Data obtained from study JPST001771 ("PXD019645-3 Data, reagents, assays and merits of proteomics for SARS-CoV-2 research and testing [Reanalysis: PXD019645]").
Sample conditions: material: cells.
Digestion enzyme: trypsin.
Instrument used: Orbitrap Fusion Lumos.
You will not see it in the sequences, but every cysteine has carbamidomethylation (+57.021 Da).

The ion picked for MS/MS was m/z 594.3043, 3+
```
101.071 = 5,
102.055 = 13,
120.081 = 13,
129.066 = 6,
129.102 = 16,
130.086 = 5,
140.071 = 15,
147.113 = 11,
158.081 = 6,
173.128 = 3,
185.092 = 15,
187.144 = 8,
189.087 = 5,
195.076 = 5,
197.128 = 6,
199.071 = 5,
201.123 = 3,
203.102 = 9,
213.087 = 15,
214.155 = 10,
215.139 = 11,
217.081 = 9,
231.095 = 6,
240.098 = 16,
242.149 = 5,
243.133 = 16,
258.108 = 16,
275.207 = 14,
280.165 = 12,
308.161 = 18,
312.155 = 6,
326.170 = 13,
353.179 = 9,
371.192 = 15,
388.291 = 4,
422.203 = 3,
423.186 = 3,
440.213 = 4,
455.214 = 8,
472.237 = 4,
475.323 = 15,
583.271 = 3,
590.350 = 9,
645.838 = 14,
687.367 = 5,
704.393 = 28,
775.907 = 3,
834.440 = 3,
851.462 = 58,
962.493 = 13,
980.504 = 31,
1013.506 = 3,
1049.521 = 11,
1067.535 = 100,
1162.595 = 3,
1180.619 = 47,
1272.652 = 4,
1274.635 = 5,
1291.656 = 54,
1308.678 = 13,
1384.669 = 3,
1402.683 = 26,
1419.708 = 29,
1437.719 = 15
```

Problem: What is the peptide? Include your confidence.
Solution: ETLEQLSEFNDSLKK
Posterior probability: 0.99

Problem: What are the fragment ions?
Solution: {"Q immonium": 101.07, "a_1": 102.06, "F immonium": 120.08, "y_1-18": 129.10, "y_1-17": 130.09, "y_1": 147.11, "int LS-28": 173.13, "int TL-28": 187.14, "int SE-28": 189.09, "int TL-18": 197.13, "int SE-18": 199.07, "int LS": 201.12, "a_2": 203.10, "b_2-18": 213.09, "int QL-28": 214.16, "int TL": 215.14, "int SE": 217.08, "b_2": 231.10, "int EQ-18": 240.10, "int QL": 242.15, "int LE": 243.13, "int EQ": 258.11, "y_2": 275.21, "b_3-18": 326.17, "int LEQ-18": 353.18, "int LEQ": 371.19, "y_3": 388.29, "b_4-18": 455.21, "int TLEQ": 472.24, "y_4": 475.32, "b_5-18": 583.27, "y_5": 590.35, "y_11-18(2+)": 645.84, "y_6-17": 687.37, "y_6": 704.39, "y_13(2+)": 775.91, "y_7-17": 834.44, "y_7": 851.46, "y_8-18": 962.49, "y_8": 980.50, "y_9-18": 1049.52, "y_9": 1067.54, "y_10": 1180.62, "y_11-17": 1291.66, "y_11": 1308.68, "y_12-18": 1419.71, "y_12": 1437.72}

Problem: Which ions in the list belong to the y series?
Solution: y1, y2, y3, y4, y5, y6, y7, y8, y9, y10, y11, y12 and y13.

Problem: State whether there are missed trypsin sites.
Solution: Missed sites: 1, after K14.

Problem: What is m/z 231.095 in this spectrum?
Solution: Ion b_2 is the peak at m/z 231.095: the first 2 residues (ET), charge 1+.